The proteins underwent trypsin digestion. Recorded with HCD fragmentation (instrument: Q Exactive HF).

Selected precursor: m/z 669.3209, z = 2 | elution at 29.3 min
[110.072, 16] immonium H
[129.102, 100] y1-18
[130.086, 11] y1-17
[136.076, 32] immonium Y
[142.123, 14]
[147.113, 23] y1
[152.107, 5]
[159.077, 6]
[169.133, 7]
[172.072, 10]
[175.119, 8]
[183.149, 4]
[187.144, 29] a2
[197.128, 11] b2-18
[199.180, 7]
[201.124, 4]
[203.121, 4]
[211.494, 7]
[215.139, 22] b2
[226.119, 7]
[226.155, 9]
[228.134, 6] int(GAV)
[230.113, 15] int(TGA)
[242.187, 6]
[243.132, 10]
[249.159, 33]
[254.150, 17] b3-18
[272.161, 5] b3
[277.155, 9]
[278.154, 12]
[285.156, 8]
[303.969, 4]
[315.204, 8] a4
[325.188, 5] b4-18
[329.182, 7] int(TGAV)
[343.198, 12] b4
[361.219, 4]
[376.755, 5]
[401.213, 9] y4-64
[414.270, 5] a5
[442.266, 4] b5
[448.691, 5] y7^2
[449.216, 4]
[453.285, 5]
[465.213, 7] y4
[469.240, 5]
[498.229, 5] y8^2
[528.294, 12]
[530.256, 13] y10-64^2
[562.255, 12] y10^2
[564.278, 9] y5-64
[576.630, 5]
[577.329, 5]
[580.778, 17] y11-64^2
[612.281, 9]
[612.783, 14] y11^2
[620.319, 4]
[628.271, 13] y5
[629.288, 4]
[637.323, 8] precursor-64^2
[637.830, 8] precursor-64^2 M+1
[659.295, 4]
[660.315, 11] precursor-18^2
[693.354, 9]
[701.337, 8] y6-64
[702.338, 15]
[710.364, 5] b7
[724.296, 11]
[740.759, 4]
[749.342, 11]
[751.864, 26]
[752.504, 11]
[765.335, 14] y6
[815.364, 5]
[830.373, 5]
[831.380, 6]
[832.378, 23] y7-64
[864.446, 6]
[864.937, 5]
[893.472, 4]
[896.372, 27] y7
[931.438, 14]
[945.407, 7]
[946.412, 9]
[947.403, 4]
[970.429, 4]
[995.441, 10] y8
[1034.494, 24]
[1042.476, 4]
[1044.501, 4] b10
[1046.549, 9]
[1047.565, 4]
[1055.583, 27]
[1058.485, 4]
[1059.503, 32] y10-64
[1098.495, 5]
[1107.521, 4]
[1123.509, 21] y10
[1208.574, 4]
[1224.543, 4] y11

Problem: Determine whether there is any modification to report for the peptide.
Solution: Yes. On the peptide: oxidation on M11.

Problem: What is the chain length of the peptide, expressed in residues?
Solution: Number of residues: 12.

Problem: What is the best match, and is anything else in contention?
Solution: LTGAVMHYGNM(+15.99)K (confidence 85%) or LTGAVM(+15.99)HYGNMK (confidence 15%)
The site of the modification is ambiguous.

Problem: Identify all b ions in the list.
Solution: b2, b3, b4, b5, b7 and b10.

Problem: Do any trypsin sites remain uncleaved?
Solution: None.

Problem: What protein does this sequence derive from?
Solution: Myosin-2 (Myh2, G3UW82), residues 355 to 366 (shared; other genes: 5).

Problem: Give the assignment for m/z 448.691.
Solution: The peak at m/z 448.691 comes from y7^2, that is, the last 7 residues (MHYGNMK), charge 2+.